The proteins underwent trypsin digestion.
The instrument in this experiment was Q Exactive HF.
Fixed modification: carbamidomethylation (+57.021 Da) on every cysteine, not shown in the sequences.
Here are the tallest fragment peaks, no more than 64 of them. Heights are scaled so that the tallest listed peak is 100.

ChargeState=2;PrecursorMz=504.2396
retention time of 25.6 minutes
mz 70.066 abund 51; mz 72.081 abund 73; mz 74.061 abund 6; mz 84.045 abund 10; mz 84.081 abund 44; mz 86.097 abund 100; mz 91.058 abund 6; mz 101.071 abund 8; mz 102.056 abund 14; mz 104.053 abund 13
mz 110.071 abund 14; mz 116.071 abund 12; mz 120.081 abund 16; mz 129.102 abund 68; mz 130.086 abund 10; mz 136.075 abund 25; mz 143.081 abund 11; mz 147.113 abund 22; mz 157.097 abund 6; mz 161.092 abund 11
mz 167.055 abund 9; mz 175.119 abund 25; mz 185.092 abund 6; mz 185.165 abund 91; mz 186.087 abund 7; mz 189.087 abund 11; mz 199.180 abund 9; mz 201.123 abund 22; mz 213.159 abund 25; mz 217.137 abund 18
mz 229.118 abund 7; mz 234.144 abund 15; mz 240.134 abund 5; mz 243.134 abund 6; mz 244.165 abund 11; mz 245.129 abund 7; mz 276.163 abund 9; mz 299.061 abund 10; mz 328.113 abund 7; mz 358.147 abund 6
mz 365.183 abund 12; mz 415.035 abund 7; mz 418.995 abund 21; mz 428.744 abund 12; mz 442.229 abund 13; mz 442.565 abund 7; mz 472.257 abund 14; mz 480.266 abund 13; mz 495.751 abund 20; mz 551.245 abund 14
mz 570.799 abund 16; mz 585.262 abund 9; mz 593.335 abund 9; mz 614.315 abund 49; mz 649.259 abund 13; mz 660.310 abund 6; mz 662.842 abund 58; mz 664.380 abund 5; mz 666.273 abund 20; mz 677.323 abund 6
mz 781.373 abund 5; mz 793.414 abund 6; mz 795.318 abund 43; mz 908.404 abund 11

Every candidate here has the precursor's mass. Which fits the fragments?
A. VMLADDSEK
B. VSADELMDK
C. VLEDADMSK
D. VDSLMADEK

Candidate C, VLEDADMSK. Compare the matched b and y ions: 2 for A, 2 for B, 8 for C and 2 for D.

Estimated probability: 0.99
Peak identities: Imm-L/I at 86.097; a2 at 185.165; Imm-V at 72.081; y1-18 at 129.102; Imm-K-17 at 84.081; y7 at 795.318; b2 at 213.159; y1 at 147.113; y6 at 666.273; y2 at 234.144; y5 at 551.245; Imm-E at 102.056; Imm-M at 104.053; y3 at 365.183; y8 at 908.404; Imm-E-18 at 84.045; y1-17 at 130.086